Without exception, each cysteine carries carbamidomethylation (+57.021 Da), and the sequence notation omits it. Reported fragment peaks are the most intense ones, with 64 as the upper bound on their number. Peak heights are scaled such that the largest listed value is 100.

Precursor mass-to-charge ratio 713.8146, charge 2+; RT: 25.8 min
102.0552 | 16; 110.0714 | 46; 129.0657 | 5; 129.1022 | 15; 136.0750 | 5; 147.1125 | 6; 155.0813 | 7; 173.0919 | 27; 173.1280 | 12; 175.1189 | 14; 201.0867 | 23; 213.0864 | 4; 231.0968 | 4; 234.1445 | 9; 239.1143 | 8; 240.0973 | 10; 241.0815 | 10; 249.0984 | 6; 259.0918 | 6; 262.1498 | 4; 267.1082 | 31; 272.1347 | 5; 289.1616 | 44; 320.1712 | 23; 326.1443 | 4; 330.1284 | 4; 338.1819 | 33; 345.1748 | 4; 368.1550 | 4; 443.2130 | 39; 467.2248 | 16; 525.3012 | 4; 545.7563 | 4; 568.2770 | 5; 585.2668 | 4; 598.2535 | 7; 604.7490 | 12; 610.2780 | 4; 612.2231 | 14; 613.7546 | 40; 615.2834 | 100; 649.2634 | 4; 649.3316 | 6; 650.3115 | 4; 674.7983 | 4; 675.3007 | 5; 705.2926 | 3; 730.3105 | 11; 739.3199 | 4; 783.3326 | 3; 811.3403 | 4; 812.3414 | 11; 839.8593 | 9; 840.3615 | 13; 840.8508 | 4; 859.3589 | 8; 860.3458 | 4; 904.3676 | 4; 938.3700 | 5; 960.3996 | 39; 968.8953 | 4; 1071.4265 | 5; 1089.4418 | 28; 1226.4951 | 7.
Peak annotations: y1 +R = 175.1189, y2 +N = 289.1616, y5 +PND = 615.2834, y6 +D = 730.3105, y7 +E = 859.3589, y8 +T = 960.3996, y9 +E = 1089.4418, y10 +H = 1226.4951, y10 2+ = 613.7546, b3 +SIH = 338.1819, b4 +E = 467.2248, b5 +T = 568.2770, b7 +ED = 812.3414, y2-NH3 = 272.1347, y5-NH3 = 598.2535, y9-H2O = 1071.4265, y10-H2O 2+ = 604.7490, b3-H2O = 320.1712, a2 = 173.1280, prec-NH3 2+ = 705.2926, internal DP = 213.0864, internal ET = 231.0968, internal HE-CO = 239.1143, internal HE-H2O = 249.0984, internal HE = 267.1082, internal HET = 368.1550, immonium E = 102.0552, immonium H = 110.0714
Call: SIHETEDPNDNR
Probability: 0.99
Close rivals: none
Modified residues: none
Elemental formula: C56H87N19O25
Error: +1.8 ppm
Share of listed intensity explained: 66%
Precursor neutral mass: 1425.615 Da

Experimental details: This sample is of Mus musculus origin. Conditions of this sample: genotype: wild type. Digestion of the proteins employed trypsin. Note that the data were acquired on Q Exactive Plus with HCD fragmentation.